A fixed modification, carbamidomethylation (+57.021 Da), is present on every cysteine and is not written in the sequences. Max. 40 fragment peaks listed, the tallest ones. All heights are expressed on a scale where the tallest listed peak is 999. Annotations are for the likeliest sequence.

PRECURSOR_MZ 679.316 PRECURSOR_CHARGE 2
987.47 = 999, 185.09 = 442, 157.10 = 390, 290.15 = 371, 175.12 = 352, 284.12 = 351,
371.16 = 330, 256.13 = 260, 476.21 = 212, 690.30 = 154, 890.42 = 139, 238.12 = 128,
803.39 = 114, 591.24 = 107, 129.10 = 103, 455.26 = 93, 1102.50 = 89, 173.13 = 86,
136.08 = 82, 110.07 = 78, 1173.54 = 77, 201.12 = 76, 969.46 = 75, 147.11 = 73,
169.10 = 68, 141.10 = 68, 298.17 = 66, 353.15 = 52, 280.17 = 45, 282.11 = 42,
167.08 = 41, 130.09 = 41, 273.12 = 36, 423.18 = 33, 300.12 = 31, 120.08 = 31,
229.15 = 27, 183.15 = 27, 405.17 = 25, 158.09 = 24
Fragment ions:
internal PA-28 141.10
a(2) 157.10
y(1)-17 158.09
b(2)-18 167.08
internal PA 169.10
internal SL-28 173.13
y(1) 175.12
b(2) 185.09
internal SL 201.12
b(3)-18 238.12
b(3) 256.13
y(2)-17 273.12
internal PSL-18 280.17
internal DPS-18 282.11
internal PAD 284.12
y(2) 290.15
internal PSL 298.17
internal DPS 300.12
b(4)-18 353.15
b(4) 371.16
y(3) 405.17
y(4) 476.21
y(5) 591.24
y(6) 690.30
y(7) 803.39
y(8) 890.42
y(9)-18 969.46
y(9) 987.47
y(10) 1102.50
y(11) 1173.54
Putative peptide: SPADPSLVDADDR [99%]
PTMs: none
Molecular formula: C55H88N16O24
Calculated monoisotopic mass: 1356.6157 Da
Bonds covered: 11 of 12
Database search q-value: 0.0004

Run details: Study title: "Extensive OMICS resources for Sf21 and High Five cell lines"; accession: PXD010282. Species listed for the study: Spodoptera frugiperda and Trichoplusia ni. The sample: strain: Sf21; material: cells; extract: tryptic peptides, high pH reversed-phase prefractionated; method: MaxQuant Andromeda peak list, HCD FTMS. Protease for the digest: trypsin. Processing: isotope clusters collapsed and converted to charge 1; other peaks left as measured.